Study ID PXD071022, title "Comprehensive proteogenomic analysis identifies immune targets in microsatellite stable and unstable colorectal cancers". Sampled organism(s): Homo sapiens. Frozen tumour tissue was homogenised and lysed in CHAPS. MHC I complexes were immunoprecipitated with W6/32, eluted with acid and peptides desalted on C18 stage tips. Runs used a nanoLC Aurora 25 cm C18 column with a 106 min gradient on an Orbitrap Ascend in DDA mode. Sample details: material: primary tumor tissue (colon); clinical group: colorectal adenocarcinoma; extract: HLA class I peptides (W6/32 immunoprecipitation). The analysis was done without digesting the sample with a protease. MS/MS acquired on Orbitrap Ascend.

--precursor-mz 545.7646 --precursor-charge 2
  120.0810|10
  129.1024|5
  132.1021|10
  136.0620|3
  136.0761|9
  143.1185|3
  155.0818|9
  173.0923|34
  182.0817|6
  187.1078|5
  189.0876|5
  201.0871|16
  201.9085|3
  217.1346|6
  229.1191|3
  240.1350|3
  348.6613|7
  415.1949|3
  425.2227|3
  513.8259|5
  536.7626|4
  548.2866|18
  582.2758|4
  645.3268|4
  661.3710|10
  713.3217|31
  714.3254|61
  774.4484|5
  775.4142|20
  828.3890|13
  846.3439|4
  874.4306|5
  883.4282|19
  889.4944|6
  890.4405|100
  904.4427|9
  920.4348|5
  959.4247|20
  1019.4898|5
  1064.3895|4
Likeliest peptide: AEDNIREML - 99%
Elemental formula: C44H75N13O17S
Theoretical neutral mass: 1089.5125 Da
Error: +2.0 ppm
Backbone bonds with an ion: 7 of 8
From protein: Prefoldin subunit 1 (PFDN1, O60925)
Annotation:
- y1, 132.10
- y4, 548.29
- y5, 661.37
- y6, 775.41
- y7, 890.44
- y8, 1019.49
- b2, 201.09
- b7, 828.39
- b8, 959.42
- a2, 173.09
- p-H2O^2, 536.76